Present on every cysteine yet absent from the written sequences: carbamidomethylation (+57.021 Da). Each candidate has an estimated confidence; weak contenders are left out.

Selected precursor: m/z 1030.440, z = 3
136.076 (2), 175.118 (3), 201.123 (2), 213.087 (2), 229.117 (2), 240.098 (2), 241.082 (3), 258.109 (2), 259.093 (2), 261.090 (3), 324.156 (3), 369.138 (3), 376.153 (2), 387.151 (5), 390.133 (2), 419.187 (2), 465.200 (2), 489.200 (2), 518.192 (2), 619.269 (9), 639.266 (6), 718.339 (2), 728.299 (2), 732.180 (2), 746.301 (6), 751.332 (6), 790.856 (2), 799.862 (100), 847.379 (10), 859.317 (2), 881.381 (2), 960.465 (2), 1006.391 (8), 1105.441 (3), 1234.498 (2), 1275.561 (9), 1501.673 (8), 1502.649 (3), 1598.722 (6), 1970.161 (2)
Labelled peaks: 175.118 = y1 +R, 419.187 = y3 +ED, 619.269 = y5 +AE, 718.339 = y6 +V, 847.379 = y7 +E, 960.465 = y8 +I, 1275.561 = y11 +GEE, 1501.673 = y13 +PE, 751.332 = y13++, 1598.722 = y14 +P, 799.862 = y14++, 229.117 = b2 +EV, 489.200 = b4 +ME, 746.301 = b6 +EQ, 1006.391 = b8 +ME, 1105.441 = b9 +V, 1234.498 = b10 +E, 790.856 = y14-H2O++, 728.299 = b6-H2O, 859.317 = b7-H2O, 201.123 = a2, 240.098 = EQ-H2O internal, 241.082 = EE-H2O internal, 258.109 = EQ internal, 259.093 = EE internal, 261.090 = ME internal, 324.156 = PPE internal, 369.138 = EEQ-H2O internal, 387.151 = EEQ internal, 390.133 = MEE internal, 518.192 = MEEQ internal
Possible sequences:
1. EVMEEQMEVEEQPPEGEEIEVAEEDR	very strong, 99%
Modified residues: none | Calculated monoisotopic mass: 3088.3013 Da | Bonds covered: 15 of 25 | Source protein: Testis-specific Y-encoded-like protein 1 (TSPYL1, Q9H0U9) | Observed mass: 3088.298 Da

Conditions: The biological material was derived from Homo sapiens. Digestion of the proteins employed trypsin. These are HCD spectra.